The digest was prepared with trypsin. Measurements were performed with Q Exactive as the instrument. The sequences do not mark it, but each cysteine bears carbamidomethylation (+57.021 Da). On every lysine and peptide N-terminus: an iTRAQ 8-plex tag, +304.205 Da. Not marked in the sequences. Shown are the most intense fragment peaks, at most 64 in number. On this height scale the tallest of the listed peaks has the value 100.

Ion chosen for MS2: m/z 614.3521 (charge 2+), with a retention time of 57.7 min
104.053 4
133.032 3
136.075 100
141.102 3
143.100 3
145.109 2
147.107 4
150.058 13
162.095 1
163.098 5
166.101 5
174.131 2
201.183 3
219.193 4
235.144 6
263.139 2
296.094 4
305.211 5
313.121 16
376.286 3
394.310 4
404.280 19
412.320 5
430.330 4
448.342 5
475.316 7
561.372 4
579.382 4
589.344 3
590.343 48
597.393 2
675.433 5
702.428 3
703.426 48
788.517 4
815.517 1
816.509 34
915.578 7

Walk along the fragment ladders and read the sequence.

With a charge of 2+, the precursor at m/z 614.3521 amounts to 1226.690 Da as a neutral molecule.

b series, read from the N-terminus, starting from a proton (1.007):
b1 404.280: +403.273 = V with the terminal +304.21
b2 475.316: +71.036 = A
b3 590.343: +115.027 = D
b4 703.426: +113.083 = L/I
b5 816.509: +113.083 = L/I
b6 915.578: +99.069 = V
Gap between the last b ion and the whole peptide (MH+, less water): 294.11 = possibly F + M(+15.99), or M + Y (order not shown)

So far the sequence reads VADLLV[294.11], with masses in place of the unread parts. Any L could be I.

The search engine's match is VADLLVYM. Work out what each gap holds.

294.11 Da is YM, whose residues add up to 294.104.
Total: 1226.689 Da calculated, 1226.690 Da from the precursor.

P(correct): 0.99
Labelled peaks: immonium M (104.053) | immonium Y (136.075) | y1 (150.058) | internal VY-28 (235.144) | internal VY (263.139) | intact tag (305.211) | y2 (313.121) | a1 (376.286) | b1 (404.280) | b2 (475.316) | b3 (590.343) | a4 (675.433) | b4 (703.426) | a5 (788.517) | b5 (816.509) | b6 (915.578)